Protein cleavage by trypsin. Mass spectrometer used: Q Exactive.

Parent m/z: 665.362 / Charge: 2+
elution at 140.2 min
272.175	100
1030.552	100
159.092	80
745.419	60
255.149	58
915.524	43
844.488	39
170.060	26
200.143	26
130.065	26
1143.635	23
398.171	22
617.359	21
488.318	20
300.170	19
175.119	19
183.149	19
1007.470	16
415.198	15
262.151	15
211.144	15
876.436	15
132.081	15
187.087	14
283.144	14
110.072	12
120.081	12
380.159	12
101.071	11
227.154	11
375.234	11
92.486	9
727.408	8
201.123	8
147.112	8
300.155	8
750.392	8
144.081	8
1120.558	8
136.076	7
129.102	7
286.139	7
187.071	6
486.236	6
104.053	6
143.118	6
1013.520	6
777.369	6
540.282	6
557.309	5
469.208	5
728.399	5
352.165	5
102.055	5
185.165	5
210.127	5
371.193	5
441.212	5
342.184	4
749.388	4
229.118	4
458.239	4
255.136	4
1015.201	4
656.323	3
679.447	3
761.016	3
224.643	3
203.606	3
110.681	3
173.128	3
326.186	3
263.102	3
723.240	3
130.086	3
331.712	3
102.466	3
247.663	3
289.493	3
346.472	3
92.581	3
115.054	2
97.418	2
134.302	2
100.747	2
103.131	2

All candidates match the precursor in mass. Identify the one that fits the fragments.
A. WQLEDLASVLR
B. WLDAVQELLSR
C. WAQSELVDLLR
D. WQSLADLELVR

Selected: B, WLDAVQELLSR.

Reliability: 99%
Fragment ions: 175.119: y1, 262.151: y2, 375.234: y3, 488.318: y4, 617.359: y5, 745.419: y6, 844.488: y7, 915.524: y8, 1030.552: y9, 1143.635: y10, 300.170: b2, 415.198: b3, 486.236: b4, 727.408: y6-H2O, 728.399: y6-NH3, 1013.520: y9-NH3, 272.175: a2, 458.239: a4, 173.128: int LS-CO, 187.071: int DA, 201.123: int LS, 229.118: int LD, 286.139: int DAV, 300.155: int LDA, 371.193: int QEL, 101.071: imm. Q, 102.055: imm. E, 159.092: imm. W